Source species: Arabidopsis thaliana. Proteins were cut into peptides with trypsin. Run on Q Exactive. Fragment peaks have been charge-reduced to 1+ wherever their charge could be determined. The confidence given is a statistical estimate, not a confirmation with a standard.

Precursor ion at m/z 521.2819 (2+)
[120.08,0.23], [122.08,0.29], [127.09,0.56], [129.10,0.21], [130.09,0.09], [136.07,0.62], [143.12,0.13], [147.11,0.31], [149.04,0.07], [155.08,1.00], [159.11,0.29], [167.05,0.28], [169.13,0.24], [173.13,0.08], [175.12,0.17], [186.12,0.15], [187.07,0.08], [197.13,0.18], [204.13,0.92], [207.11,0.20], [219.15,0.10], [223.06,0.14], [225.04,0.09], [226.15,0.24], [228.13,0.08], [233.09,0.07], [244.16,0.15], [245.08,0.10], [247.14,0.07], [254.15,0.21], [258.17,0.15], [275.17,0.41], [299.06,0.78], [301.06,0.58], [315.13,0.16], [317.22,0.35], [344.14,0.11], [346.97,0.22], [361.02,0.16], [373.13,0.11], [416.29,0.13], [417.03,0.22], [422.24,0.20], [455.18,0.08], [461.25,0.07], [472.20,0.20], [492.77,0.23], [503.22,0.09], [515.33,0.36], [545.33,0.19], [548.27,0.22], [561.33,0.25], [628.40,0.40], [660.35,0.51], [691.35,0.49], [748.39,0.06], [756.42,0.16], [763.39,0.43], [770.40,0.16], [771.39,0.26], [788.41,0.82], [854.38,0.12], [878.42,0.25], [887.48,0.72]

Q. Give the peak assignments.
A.
155.08 → b2
204.13 → y2
788.41 → y7
887.48 → y8
127.09 → a2
660.35 → y6
317.22 → y3
147.11 → y1
771.39 → y7-NH3
878.42 → b9-NH3
226.15 → a3
169.13 → internal PV-CO
492.77 → y9++
254.15 → b3
129.10 → y1-H2O
472.20 → internal VQDE
545.33 → y5
197.13 → internal PV
770.40 → y7-H2O
186.12 → y2-H2O
416.29 → y4
373.13 → internal QDE
344.14 → internal DEV
245.08 → internal DE
130.09 → y1-NH3
228.13 → internal VQ

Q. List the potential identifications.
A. GPVQDEVIGK - very high

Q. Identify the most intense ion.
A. The peak at m/z 155.08 is the ion b2, which here means the first 2 residues (GP), charge 1+.

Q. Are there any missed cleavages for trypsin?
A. None.

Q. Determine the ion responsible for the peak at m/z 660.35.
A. Ion: y6. m/z: 660.35. Corresponds to the last 6 residues (DEVIGK), charge 1+.

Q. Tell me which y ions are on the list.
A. y1, y2, y3, y4, y5, y6, y7, y8 and y9.